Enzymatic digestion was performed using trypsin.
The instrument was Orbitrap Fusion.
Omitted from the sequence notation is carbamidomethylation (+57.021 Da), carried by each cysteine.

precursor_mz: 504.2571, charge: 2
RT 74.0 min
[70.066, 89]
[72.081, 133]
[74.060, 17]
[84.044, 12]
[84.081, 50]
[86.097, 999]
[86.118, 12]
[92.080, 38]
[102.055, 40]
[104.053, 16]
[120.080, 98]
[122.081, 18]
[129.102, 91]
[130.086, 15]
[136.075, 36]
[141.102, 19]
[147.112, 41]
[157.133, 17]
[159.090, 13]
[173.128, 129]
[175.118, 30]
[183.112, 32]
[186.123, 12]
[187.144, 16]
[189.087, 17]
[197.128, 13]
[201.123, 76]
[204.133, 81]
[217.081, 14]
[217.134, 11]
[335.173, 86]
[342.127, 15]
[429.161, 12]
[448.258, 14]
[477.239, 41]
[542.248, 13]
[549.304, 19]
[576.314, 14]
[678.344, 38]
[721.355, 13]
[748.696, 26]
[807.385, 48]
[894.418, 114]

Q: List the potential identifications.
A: {"ISEETLMGK": "99%"}

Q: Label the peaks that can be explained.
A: 86.097 = immonium L/I | 173.128 = a2 | 894.418 = y8 | 129.102 = y1-H2O | 335.173 = y3 | 204.133 = y2 | 201.123 = b2 | 84.081 = immonium K-NH3 | 807.385 = y7 | 147.112 = y1 | 102.055 = immonium E | 678.344 = y6 | 183.112 = b2-H2O | 549.304 = y5 | 189.087 = int(SE-CO) | 74.060 = immonium T | 104.053 = immonium M | 130.086 = y1-NH3 | 448.258 = y4 | 217.081 = int(SE) | 542.248 = b5-H2O | 186.123 = y2-H2O | 84.044 = immonium E-H2O